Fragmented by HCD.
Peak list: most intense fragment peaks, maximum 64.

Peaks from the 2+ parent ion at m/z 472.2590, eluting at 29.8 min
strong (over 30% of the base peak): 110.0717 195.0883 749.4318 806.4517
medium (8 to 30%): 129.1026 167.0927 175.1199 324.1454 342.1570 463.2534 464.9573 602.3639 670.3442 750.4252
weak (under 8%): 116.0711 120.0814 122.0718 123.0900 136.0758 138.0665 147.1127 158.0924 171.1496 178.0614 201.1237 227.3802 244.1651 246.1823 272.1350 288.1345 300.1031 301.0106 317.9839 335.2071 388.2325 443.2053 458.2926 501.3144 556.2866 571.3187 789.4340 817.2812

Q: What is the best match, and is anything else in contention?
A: HGFTIVNR (prob. 99%)

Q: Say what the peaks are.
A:
y1: 175.1199
y3: 388.2325
y4: 501.3144
y5: 602.3639
y6: 749.4318
y7: 806.4517
b2: 195.0883
b3: 342.1570
b4: 443.2053
b5: 556.2866
y1-NH3: 158.0924
y2-NH3: 272.1350
y7-NH3: 789.4340
b3-H2O: 324.1454
a2: 167.0927
prec-H2O(2+): 463.2534
immonium H: 110.0717
immonium F: 120.0814

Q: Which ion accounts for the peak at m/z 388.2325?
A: The peak at m/z 388.2325 is the ion y3, which here means the last 3 residues (VNR), charge 1+.

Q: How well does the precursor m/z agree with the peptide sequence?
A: That is an error of -0.1 ppm, since the calculated m/z is 472.2591.

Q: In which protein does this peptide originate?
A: mRNA-decapping enzyme 1A (DCP1A, Q9NPI6), residues 65 to 72.

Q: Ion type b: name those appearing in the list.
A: b2, b3, b4 and b5.